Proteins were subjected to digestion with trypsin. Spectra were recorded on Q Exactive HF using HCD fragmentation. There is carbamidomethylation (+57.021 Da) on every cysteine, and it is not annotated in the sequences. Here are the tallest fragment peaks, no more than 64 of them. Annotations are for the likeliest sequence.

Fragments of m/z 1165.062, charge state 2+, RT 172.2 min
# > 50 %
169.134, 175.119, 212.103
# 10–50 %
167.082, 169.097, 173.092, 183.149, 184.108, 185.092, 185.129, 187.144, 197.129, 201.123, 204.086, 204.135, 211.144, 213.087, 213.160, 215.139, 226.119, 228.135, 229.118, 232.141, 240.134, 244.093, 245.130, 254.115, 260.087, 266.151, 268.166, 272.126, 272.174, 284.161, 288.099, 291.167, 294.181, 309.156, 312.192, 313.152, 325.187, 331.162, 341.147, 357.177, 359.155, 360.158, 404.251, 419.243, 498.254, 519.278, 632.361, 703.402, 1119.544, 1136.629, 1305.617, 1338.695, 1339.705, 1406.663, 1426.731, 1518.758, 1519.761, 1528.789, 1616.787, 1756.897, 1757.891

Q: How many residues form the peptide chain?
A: The peptide has 23 residues.

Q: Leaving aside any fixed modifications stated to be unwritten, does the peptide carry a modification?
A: No modification to report.

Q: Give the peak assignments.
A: y(2) 204.135 | y(3) 291.167 | y(5) 519.278 | y(16) 1616.787 | y(4) 404.251 | y(14) 1406.663 | y(11) 1119.544 | y(6) 632.361 | y(7) 703.402 | y(13) 1305.617 | y(15) 1519.761 | b(3)-H2O 288.099

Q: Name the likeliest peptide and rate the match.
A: MSSPVPNPLTADACNAALDLSGK (99%)

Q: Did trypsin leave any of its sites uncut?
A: No.

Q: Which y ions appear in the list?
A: y2, y3, y4, y5, y6, y7, y11, y13, y14, y15 and y16.

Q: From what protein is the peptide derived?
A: Uncharacterized protein (CHLRE_09g392867v5, A0A2K3DCH9), residues 947 to 969 (shared; other genes: 1).